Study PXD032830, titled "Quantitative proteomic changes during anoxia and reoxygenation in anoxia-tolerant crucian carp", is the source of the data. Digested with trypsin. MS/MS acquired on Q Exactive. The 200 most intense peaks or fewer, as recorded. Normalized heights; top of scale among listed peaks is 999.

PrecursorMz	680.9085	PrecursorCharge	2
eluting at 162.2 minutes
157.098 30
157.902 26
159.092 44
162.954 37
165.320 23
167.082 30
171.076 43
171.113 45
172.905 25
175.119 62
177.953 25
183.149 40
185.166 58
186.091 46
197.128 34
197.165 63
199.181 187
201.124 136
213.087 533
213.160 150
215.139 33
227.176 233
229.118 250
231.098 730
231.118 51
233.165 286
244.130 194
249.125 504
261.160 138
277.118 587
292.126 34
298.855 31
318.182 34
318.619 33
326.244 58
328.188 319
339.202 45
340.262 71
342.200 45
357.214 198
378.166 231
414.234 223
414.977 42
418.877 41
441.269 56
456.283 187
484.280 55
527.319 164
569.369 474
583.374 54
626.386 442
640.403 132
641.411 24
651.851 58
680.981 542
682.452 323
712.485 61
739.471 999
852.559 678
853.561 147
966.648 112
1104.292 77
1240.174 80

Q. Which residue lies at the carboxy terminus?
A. Threonine, i.e. T.

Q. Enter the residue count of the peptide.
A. It has 12 residues.

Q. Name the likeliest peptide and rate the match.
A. AVKDLVILLFET
P(correct): 98%

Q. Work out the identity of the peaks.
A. 171.113 is b2, 414.234 is b4, 527.319 is b5, 626.386 is b6, 739.471 is b7, 852.559 is b8, 231.098 is y2-18, 378.166 is y3-18, 326.244 is int(LVI), 328.188 is int(DLV), 340.262 is int(ILL), 357.214 is int(KDL), 441.269 is int(DLVI), 456.283 is int(VKDL), 853.561 is b8 M+1

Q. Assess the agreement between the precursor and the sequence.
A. Expected m/z 680.9080; deviation +0.8 ppm.

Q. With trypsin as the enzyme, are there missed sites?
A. 1 missed, following K3.